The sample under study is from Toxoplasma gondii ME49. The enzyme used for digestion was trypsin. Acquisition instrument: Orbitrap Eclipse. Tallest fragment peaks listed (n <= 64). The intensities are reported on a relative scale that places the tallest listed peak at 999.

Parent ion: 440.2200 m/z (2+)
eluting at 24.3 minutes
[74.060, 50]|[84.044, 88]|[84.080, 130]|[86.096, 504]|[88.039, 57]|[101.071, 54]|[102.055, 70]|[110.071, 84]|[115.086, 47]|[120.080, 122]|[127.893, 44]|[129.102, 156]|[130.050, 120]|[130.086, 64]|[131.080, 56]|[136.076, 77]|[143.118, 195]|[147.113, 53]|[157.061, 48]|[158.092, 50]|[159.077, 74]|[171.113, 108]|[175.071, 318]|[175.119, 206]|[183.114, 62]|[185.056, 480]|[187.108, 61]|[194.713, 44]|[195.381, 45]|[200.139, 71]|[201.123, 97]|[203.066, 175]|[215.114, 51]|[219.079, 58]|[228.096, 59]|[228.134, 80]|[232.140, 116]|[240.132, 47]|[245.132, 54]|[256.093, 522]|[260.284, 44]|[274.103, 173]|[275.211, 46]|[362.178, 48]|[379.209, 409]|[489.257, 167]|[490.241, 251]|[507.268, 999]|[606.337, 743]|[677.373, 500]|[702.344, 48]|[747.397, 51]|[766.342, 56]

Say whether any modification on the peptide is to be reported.
No.

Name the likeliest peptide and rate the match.
DSAVQFGR
Confidence: 99%

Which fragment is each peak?
507.268 = y4, 606.337 = y5, 256.093 = b3-H2O, 677.373 = y6, 185.056 = b2-H2O, 379.209 = y3, 175.071 = a2, 490.241 = y4-NH3, 175.119 = y1, 143.118 = int(AV-CO), 203.066 = b2, 274.103 = b3, 489.257 = y4-H2O, 120.080 = immonium F, 232.140 = y2, 171.113 = int(AV), 84.044 = immonium Q-NH3, 228.134 = int(VQ), 159.077 = int(SA), 200.139 = int(VQ-CO), 88.039 = a1, 131.080 = int(SA-CO), 101.071 = immonium Q, 215.114 = y2-NH3, 158.092 = y1-NH3, 362.178 = y3-NH3

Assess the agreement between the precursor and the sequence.
Using the theoretical m/z of 440.2196, one obtains an error of +0.9 ppm.

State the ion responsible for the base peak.
The peak at m/z 507.268 is the ion y4, which here means the last 4 residues (QFGR), charge 1+.